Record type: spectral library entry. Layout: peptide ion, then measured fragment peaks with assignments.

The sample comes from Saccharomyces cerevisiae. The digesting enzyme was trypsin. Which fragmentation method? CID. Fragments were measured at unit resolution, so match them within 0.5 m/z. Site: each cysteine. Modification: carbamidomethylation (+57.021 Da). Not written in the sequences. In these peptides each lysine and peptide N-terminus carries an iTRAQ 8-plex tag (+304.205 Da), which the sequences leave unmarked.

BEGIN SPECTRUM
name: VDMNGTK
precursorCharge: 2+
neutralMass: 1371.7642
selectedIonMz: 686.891
* 230.2, 5
* 305.1, 9
* 376.2, 17 = a1
* 404.2, 40 = b1
* 451.3, 29 = y1
* 518.2, 14
* 519.2, 95 = b2
* 520.3, 6 = b2 isotope
* 524.2, 4
* 552.2, 9 = y2
* 602.8, 5
* 609.3, 31 = y3
* 611.5, 36
* 620.3, 9
* 650.4, 13 = b3
* 653.5, 4
* 654.5, 9
* 655.7, 10
* 659.5, 5
* 664.4, 7
* 667.9, 5
* 668.8, 12
* 669.4, 12
* 677.9, 67 = parent-H2O 2+
* 678.8, 5
* 706.0, 5
* 714.1, 6
* 723.4, 15 = y4
* 764.3, 17 = b4
* 765.3, 4 = b4 isotope
* 821.3, 8 = b5
* 836.3, 5 = y5-H2O
* 837.3, 5
* 854.4, 100 = y5
* 856.1, 4
* 878.4, 5
* 922.4, 14 = b6
* 940.3, 7
* 953.3, 5
* 969.4, 68 = y6
* 970.4, 6 = y6 isotope
* 1068.5, 6
* 1125.6, 5
* 1138.5, 4
* 1140.5, 10
* 1141.5, 9
* 1143.6, 27
* 1194.5, 7
* 1195.5, 11
* 1196.8, 5
* 1197.7, 7
* 1198.7, 6
* 1199.5, 9
* 1200.6, 10
* 1211.6, 50
* 1212.6, 76
* 1213.5, 43
* 1214.6, 24
* 1215.6, 65
* 1216.6, 57
* 1217.6, 83
* 1218.6, 56
* 1219.6, 7
* 1240.8, 5
END SPECTRUM
How sure: secure

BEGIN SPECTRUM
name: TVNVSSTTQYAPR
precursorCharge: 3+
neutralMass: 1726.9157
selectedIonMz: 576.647
* 272.2, 43 = y2
* 273.0, 2
* 343.1, 16 = y3
* 344.4, 1
* 359.6, 5
* 388.2, 1
* 394.0, 1
* 403.1, 7
* 404.0, 2
* 421.2, 3
* 437.6, 3 = b6-H2O 2+
* 453.1, 1
* 462.4, 2
* 463.2, 1
* 479.0, 1
* 479.8, 1
* 482.7, 1
* 488.1, 9 = y4-H2O or b7-H2O 2+
* 497.2, 2
* 497.9, 1
* 505.9, 17 = y9 2+ or y4
* 507.1, 5
* 514.9, 1
* 529.8, 4
* 532.5, 2
* 538.8, 19 = b8-H2O 2+
* 539.9, 2
* 542.4, 1
* 545.4, 2
* 546.9, 1
* 548.0, 8
* 555.9, 3
* 558.4, 6
* 564.6, 85
* 565.8, 3
* 567.5, 1
* 593.5, 3
* 603.0, 3
* 611.6, 14 = b9 2+
* 612.8, 3
* 619.1, 4 = b3
* 634.2, 6 = y5
* 652.1, 1
* 684.5, 2
* 686.4, 2
* 692.7, 1
* 693.4, 51 = b10 2+
* 718.3, 2 = b4
* 719.6, 3
* 725.6, 1
* 728.9, 100 = b11 2+
* 730.5, 3
* 735.3, 5 = y6
* 736.3, 1 = y6 isotope
* 739.1, 1
* 750.8, 1
* 771.4, 1
* 805.3, 4 = b5
* 836.2, 3 = y7
* 892.2, 1
* 923.2, 2 = y8
* 924.4, 1 = y8 isotope
* 1010.7, 1
END SPECTRUM
How sure: secure

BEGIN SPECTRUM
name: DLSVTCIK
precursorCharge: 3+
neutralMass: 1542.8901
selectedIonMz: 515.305
* 262.0, 1
* 282.7, 11 = y2 2+
* 283.8, 1
* 351.1, 3 = b4-H2O 2+
* 351.8, 1
* 353.9, 1
* 360.0, 7 = b4 2+
* 360.7, 1
* 362.7, 18 = y3 2+
* 401.6, 4 = b5-H2O 2+
* 410.6, 19 = b5 2+
* 412.6, 3
* 413.3, 34 = y4 2+
* 419.2, 3
* 436.0, 7
* 436.8, 2
* 445.1, 1
* 450.2, 6
* 451.2, 100 = y1
* 452.2, 11 = y1 isotope
* 463.0, 1
* 465.8, 1
* 468.8, 1
* 481.7, 56 = b6-H2O 2+
* 482.9, 2
* 490.0, 2
* 490.8, 25 = b6 2+
* 491.9, 2
* 500.8, 1
* 501.8, 62
* 502.8, 2
* 503.5, 2
* 504.4, 1
* 506.0, 2
* 508.4, 1
* 509.3, 11 = parent-H2O 3+
* 522.1, 1
* 533.1, 5 = b2
* 538.0, 1
* 540.0, 2
* 546.4, 5
* 547.3, 99 = b7 2+
* 549.4, 1
* 563.1, 3
* 564.3, 34 = y2
* 565.4, 5 = y2 isotope
* 579.2, 1
* 620.4, 2 = b3
* 692.1, 1
* 719.3, 16 = b4
* 720.3, 4 = b4 isotope
* 724.3, 6 = y3
* 802.3, 1
* 820.5, 7 = b5
* 825.4, 2 = y4
* 889.5, 4
* 980.3, 6 = b6
* 981.0, 1
* 981.6, 2
END SPECTRUM
How sure: secure

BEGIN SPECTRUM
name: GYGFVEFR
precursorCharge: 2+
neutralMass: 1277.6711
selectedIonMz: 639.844
* 230.1, 3
* 305.0, 7 = y2-NH3
* 322.1, 78 = y2
* 323.0, 3
* 362.1, 3 = b1
* 436.2, 11
* 437.2, 11
* 438.2, 13
* 439.2, 4
* 451.2, 11 = y3
* 452.3, 6
* 525.2, 8 = b2
* 549.2, 9
* 550.2, 11 = y4
* 551.3, 15
* 582.1, 4 = b3
* 607.7, 20
* 608.4, 13
* 614.2, 11
* 615.2, 11
* 616.3, 7
* 617.2, 3
* 618.7, 3
* 630.5, 8
* 662.2, 6
* 663.2, 7
* 664.4, 15
* 727.4, 13
* 728.4, 17
* 729.3, 28 = b4
* 754.4, 5 = y6
* 826.3, 3
* 827.3, 11
* 828.3, 19 = b5
* 840.5, 8
* 841.5, 8
* 842.4, 11
* 843.3, 3
* 844.3, 3
* 917.4, 5 = y7
* 929.4, 4 = a6
* 956.3, 6
* 957.4, 100 = b6
* 958.1, 7
* 958.8, 5
* 974.3, 4
* 1045.6, 4
* 1046.6, 4
* 1047.4, 3
* 1048.6, 10
* 1049.5, 8
* 1100.3, 3
* 1104.5, 13 = b7
* 1106.5, 4
* 1116.6, 18
* 1117.6, 50
* 1118.6, 52
* 1119.6, 24
* 1120.5, 30
* 1121.6, 54
* 1122.6, 57
* 1123.6, 52
* 1124.6, 34
* 1125.4, 3
END SPECTRUM
How sure: secure

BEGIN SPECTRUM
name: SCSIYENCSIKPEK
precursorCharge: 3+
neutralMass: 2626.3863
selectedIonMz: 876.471
* 274.9, 5
* 305.2, 4
* 392.2, 5 = b1
* 451.2, 7 = y1
* 522.3, 4
* 555.9, 4
* 580.0, 3
* 629.8, 3
* 649.0, 3
* 659.8, 4 = b8 2+
* 676.4, 6
* 677.2, 35 = y3
* 678.3, 10 = y3 isotope
* 679.7, 8
* 715.2, 6
* 716.2, 3
* 736.7, 7
* 747.0, 4
* 752.5, 13 = b4
* 792.3, 8 = y8 2+
* 801.3, 7
* 814.0, 5
* 843.4, 3
* 850.2, 7
* 851.1, 4
* 858.4, 10
* 915.3, 15 = b5
* 919.1, 3
* 939.3, 8
* 953.7, 4
* 961.7, 3
* 962.4, 4
* 966.9, 5
* 976.0, 100 = b11 2+
* 977.2, 4
* 1036.2, 4
* 1044.2, 7 = b6
* 1046.5, 4
* 1063.6, 3
* 1089.0, 7 = b13 2+
* 1106.6, 6
* 1109.6, 16 = y4
* 1110.4, 9
* 1119.1, 6
* 1135.1, 6
* 1159.2, 6
* 1190.6, 3
* 1199.9, 13
* 1218.4, 3
* 1222.7, 4 = y5
* 1225.4, 4
* 1226.7, 6
* 1227.3, 9
* 1233.9, 11
* 1234.7, 39
* 1235.9, 17
* 1236.8, 46
* 1237.6, 10
* 1238.8, 4
* 1239.9, 3
* 1309.8, 7 = y6
* 1519.7, 4
* 1535.8, 5
* 1665.2, 3
END SPECTRUM
How sure: secure